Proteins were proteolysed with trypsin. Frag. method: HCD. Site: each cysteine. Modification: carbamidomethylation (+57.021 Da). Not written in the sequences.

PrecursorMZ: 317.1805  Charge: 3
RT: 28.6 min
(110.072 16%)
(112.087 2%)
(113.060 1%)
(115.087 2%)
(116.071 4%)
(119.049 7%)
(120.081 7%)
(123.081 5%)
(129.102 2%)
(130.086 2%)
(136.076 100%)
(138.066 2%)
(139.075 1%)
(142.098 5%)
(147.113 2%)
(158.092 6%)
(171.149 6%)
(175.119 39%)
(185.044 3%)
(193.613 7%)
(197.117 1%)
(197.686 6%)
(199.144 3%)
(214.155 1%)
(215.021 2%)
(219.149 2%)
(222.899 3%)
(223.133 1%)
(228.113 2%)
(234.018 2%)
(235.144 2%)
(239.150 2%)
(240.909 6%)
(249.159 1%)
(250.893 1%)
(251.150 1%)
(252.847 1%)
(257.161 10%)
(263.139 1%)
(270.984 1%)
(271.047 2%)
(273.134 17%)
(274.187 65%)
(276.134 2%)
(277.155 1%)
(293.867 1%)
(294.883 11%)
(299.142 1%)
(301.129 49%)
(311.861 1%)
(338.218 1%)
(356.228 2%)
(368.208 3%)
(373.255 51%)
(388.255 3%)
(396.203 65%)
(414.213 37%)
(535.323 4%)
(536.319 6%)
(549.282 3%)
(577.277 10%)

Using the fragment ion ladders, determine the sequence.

At charge 3+, a precursor m/z of 317.1805 gives a neutral mass of 948.520 Da.

y series, C-terminal residue first, counted from water plus a proton (19.018):
y1 175.119: +156.101 = R
y2 274.187: +99.068 = V
y3 373.255: +99.068 = V
y4 536.319: +163.064 = Y
Taking the last y ion from MH+ leaves 413.21 = an unresolved gap

b series from the N-terminal end, starting value H+ (1.007):
b2 301.129: +300.122 = possibly H + Y, or N + W (order not shown)
b3 414.213: +113.084 = L/I
b4 577.277: +163.064 = Y
Last b -> MH+ - H2O (whole peptide): 354.24 = an unresolved gap

So far the sequence reads [gap 300.122]LYVVR, with masses in place of the unread parts. L is written for L/I.

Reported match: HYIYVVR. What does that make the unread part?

300.122 = HY (calculated 300.122)
Its calculated mass is 948.518 Da, and the precursor gives 948.520.

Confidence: 0.98
Interpreted peaks: 175.119 [y1], 274.187 [y2], 373.255 [y3], 536.319 [y4], 301.129 [b2], 414.213 [b3], 577.277 [b4], 158.092 [y1-17], 257.161 [y2-17], 356.228 [y3-17], 396.203 [b3-18], 273.134 [a2], 549.282 [a4], 171.149 [internal VV-28], 199.144 [internal VV], 235.144 [internal YV-28], 249.159 [internal YI-28], 263.139 [internal YV], 277.155 [internal YI], 110.072 [imm H], 112.087 [imm R-17], 136.076 [imm Y]